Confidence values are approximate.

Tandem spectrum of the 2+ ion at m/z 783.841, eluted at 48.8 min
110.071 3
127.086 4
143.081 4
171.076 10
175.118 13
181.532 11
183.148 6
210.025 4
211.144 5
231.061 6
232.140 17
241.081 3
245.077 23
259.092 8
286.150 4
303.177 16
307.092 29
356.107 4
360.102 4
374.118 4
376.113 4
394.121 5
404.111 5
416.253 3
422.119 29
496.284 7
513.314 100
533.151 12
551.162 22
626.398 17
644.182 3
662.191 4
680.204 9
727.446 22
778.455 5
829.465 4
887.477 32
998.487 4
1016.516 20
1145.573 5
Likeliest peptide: [Formyl]-YDDEEC[Carbamidomethyl]TLPIAGR (prob. 0.85); anything else (prob. 0.15)
Modifications: formylation on the N-terminus and carbamidomethylation on C6 | Explained intensity: 87% | From protein: Fibrillin-1 (Fbn1, Q61554) | Residues: 964-976 | Organism: Mus musculus | Order not shown by the fragments: Y1-D2, P9-I10
Interpreted peaks: y1 = 175.12 | internal-LP-CO = 183.15 | internal-LP = 211.14 | internal-DD = 231.06 | y2 = 232.14 | internal-EE-H2O = 241.08 | internal-DE = 245.08 | internal-EE = 259.09 | y3-NH3 = 286.15 | y3 = 303.18 | b2 = 307.09 | internal-DEE-H2O = 356.11 | internal-DDE = 360.10 | internal-DEE = 374.12 | a3 = 394.12 | b3-H2O = 404.11 | b3 = 422.12 | y5-NH3 = 496.28 | y5 = 513.31 | b4-H2O = 533.15 | b4 = 551.16 | y6 = 626.40 | b5-H2O = 662.19 | b5 = 680.20 | y7 = 727.45 | y8 = 887.48 | y9 = 1016.52

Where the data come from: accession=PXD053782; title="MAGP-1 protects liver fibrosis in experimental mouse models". Sample origin: Mus musculus. Liver decellularized with NaCl then SDS and acetone wash; reduced, alkylated, PNGase F deglycosylated, digested with Lys-C and trypsin, C18 desalted; nanoLC on C18 column, Orbitrap Eclipse with FAIMS, label-free DDA with HCD. The sample was digested using trypsin. The experiment used HCD for fragmentation.